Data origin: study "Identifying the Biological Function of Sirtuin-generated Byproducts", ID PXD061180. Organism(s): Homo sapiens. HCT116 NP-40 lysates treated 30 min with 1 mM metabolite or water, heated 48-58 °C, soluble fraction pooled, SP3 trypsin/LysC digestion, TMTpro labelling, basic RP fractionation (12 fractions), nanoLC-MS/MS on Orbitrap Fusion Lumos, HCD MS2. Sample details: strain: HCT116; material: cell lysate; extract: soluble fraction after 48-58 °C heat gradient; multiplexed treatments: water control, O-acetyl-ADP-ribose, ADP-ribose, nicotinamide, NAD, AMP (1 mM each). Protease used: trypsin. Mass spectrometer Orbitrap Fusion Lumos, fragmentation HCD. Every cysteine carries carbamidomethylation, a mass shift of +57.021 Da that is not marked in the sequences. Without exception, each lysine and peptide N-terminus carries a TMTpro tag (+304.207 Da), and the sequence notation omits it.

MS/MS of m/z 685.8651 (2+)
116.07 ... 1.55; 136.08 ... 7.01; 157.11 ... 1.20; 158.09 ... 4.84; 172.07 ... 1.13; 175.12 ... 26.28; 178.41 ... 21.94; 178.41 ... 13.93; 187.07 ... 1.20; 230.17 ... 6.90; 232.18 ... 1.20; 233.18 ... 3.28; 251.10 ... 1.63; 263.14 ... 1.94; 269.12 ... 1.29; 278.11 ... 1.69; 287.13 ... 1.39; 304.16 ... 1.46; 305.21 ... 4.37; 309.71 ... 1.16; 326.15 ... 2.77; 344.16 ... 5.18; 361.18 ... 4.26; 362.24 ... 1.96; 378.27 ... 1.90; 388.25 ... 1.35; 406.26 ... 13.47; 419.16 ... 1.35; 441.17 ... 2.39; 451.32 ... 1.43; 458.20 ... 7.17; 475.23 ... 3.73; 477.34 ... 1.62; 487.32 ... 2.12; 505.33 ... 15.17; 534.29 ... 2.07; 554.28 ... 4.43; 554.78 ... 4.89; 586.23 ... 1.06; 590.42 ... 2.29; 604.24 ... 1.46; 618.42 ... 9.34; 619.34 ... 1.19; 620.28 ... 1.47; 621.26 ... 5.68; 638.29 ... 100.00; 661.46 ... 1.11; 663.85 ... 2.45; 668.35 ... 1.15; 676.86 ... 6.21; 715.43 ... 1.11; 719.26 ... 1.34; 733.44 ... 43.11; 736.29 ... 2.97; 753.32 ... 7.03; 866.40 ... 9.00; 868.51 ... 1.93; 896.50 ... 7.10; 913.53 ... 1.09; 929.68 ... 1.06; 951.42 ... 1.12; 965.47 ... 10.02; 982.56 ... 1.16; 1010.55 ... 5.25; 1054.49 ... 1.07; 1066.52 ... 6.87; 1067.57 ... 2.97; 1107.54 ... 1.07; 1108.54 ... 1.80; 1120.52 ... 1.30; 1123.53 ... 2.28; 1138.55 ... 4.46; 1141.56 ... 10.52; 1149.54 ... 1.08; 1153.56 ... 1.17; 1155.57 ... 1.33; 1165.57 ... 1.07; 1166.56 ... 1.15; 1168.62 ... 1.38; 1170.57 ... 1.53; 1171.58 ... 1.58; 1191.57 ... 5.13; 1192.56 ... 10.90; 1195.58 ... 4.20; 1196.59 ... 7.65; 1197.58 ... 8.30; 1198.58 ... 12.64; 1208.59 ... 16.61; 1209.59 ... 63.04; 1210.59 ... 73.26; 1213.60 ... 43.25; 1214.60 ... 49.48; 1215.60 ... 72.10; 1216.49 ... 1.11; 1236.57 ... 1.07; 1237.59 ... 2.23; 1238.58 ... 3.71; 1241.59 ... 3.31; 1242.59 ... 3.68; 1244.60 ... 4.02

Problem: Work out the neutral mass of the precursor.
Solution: 1369.716 Da, calculated as (m/z − 1.00728) × 2.

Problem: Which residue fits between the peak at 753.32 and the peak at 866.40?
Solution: It works out to 113.08, which fits leucine or isoleucine (L/I) (residue mass 113.08).

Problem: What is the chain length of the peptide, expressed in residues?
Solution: Number of residues: 9.

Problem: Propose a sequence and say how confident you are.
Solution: {"TVIDYNGER": "firm, 99%"}

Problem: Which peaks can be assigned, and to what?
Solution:
mz,ion
136.08,immonium Y
157.11,y1-H2O
158.09,y1-NH3
175.12,y1
287.13,y2-NH3
304.16,y2
305.21,tag ion
344.16,y3-NH3
361.18,y3
378.27,a1
406.26,b1
458.20,y4-NH3
475.23,y4
477.34,a2
487.32,b2-H2O
505.33,b2
590.42,a3
618.42,b3
620.28,y5-H2O
621.26,y5-NH3
638.29,y5
676.86,p-H2O++
715.43,b4-H2O
733.44,b4
736.29,y6-NH3
753.32,y6
866.40,y7
868.51,a5
896.50,b5
965.47,y8
982.56,a6
1010.55,b6
1067.57,b7

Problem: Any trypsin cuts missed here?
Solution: Count: 0.

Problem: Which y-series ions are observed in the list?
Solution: y1, y2, y3, y4, y5, y6, y7 and y8.